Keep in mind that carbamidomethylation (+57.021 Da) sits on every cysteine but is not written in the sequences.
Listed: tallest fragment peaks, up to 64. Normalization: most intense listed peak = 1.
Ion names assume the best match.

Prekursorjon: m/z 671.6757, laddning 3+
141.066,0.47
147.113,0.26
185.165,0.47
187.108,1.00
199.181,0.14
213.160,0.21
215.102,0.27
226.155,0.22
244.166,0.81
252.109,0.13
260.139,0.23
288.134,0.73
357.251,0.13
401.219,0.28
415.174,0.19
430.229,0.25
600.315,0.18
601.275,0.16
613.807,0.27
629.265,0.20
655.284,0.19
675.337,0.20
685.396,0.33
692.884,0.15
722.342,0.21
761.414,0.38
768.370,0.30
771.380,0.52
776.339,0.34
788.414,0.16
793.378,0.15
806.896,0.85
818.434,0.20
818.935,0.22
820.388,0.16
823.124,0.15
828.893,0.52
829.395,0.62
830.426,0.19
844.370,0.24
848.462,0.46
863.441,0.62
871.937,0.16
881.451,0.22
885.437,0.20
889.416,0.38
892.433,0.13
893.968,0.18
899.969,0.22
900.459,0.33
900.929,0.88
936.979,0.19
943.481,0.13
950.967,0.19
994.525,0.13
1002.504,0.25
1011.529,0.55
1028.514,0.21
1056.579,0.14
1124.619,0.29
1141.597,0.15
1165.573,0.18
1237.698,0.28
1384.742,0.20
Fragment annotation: 147.113 is y1 | 187.108 is a2 | 215.102 is b2 | 226.155 is y2-H2O | 244.166 is y2 | 252.109 is int NH | 357.251 is y3 | 415.174 is int YNH | 600.315 is y14^3+ | 601.275 is a5 | 629.265 is b5 | 685.396 is y6 | 692.884 is y11^2+ | 761.414 is y12^2+ | 771.380 is b12^2+ | 776.339 is b6 | 818.434 is y13^2+ | 818.935 is y13^2+ isotope | 820.388 is b13-NH3^2+ | 828.893 is b13^2+ | 829.395 is b13^2+ isotope | 848.462 is y7 | 885.437 is b14^2+ | 889.416 is b7 | 899.969 is y14^2+ | 1002.504 is b8 | 1011.529 is y8 | 1124.619 is y9 | 1165.573 is b9 | 1237.698 is y10
Possible peptides:
- DVYNHFLLYYGRDIPK 90%
Modified residues: none
Matched intensity: 51%
Protein: Transcription elongation factor SPT6 (SUPT6H, Q7KZ85)
Position in protein: 462-477
Protein's organism: Homo sapiens
Precursor neutral mass: 2012.005 Da

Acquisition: Sample species: Homo sapiens. Experimental condition: strain: U2OS; treatment: hydroxyurea; time: 2 h; extract: His10-SUMO-2 conjugate purification (denaturing). The digestion used trypsin. Acquired with HCD fragmentation.